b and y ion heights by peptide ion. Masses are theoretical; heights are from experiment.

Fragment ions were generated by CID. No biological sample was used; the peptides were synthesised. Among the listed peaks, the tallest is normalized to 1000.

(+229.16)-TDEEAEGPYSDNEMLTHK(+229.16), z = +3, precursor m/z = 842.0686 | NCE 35
257.1710,70 (y2++)
307.6948,90 (y3++)
331.2179,50 (b1)
364.2368,60 (y4++)
376.2757,610 (y1)
429.7571,140 (y5++)
446.2448,310 (b2)
494.2784,50 (y6++)
513.3347,720 (y2)
551.2999,330 (y7++)
575.2874,130 (b3)
608.8133,60 (y8++)
614.3823,950 (y3)
652.3293,210 (y9++)
704.3300,360 (b4)
727.4664,570 (y4)
733.8610,30 (y10++)
775.3671,420 (b5)
782.3874,220 (y11++)
810.8981,860 (y12++)
858.5069,310 (y5)
875.4194,140 (y13++)
904.4097,1000 (b6)
910.9379,150 (y14++)
961.4312,550 (b7)
975.4592,60 (y15++)
987.5494,100 (y6)
1039.9806,240 (y16++)
1058.4840,40 (b8)
1074.9651,190 (b17++)
1097.4940,50 (y17++)
1101.5924,80 (y7)
1216.6194,70 (y8)
1221.5472,350 (b9)
1303.6514,80 (y9)
1308.5793,110 (b10)
1423.6062,270 (b11)
1466.7147,20 (y10)
1537.6492,40 (b12)
1563.7675,10 (y11)
1620.7889,20 (y12)
1666.6918,90 (b13)
1797.7323,50 (b14)
1910.8163,60 (b15)

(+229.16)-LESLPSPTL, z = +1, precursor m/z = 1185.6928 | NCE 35
343.2543,30 (b1)
472.2969,250 (b2)
514.2871,50 (y5)
559.3289,450 (b3)
627.3712,20 (y6)
672.4130,1000 (b4)
769.4657,70 (b5)
843.4458,10 (y8)
856.4977,390 (b6)
1054.5981,190 (b8)

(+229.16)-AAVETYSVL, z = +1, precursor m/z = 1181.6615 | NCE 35
372.2444,98 (b2)
471.3128,196 (b3)
600.3555,431 (b4)
701.4031,451 (b5)
864.4664,667 (b6)
951.4985,1000 (b7)
1050.5669,471 (b8)